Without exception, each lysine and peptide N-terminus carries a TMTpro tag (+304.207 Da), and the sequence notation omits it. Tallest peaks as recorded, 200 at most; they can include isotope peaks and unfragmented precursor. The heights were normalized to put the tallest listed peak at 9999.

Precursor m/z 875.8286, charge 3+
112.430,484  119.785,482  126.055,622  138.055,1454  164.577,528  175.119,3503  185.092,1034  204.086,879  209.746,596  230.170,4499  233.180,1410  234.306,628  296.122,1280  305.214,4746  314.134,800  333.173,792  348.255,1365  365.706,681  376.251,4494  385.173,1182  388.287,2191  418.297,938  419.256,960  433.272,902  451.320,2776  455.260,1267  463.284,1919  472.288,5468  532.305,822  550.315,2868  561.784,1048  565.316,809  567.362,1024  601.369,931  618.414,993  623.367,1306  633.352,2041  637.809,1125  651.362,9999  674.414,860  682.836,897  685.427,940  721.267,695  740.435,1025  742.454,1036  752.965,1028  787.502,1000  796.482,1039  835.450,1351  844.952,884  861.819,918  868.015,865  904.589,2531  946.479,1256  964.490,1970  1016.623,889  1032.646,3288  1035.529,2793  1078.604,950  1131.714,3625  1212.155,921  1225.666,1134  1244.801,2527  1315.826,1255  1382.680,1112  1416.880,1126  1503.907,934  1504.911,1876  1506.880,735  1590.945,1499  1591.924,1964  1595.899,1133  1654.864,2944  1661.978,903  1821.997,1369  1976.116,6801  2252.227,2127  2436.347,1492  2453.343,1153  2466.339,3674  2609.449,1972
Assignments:
175.119	y1
185.092	int PS
296.122	int PSE-H2O
305.214	intact tag
314.134	int PSE
348.255	a1
376.251	b1
385.173	int PSEA
455.260	y4-NH3
463.284	b2
472.288	y4
532.305	b3-H2O
550.315	b3
623.367	a4
633.352	b4-H2O
651.362	b4
835.450	b6
904.589	y5
946.479	b7-H2O
964.490	b7
1032.646	y6
1035.529	b8
1131.714	y7
1244.801	y8
1315.826	y9
1416.880	y10
1503.907	y11
1590.945	y12
1661.978	y13
Suggested sequence: ASSTPSEASSTALVQKPVTR (0.99)
Modifications: only the fixed ones
Chemical formula: C100[13C]14H195N27[15N]4O38
Mass error: +0.4 ppm
Intensity explained: 50%
Bond coverage: 16 of 19
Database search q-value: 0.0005
Protein: Melanoma-associated antigen H1 (Mageh1, Q9NWG9)
Residues: 61-80

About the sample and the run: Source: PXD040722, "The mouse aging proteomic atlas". This one is from Mus musculus. The sample: strain: C57BL/6J; genotype: wild type; mixed in run: ages 6, 15, 24 and 30 months. enzyme=trypsin. Measurements were performed with Orbitrap Fusion Lumos as the instrument.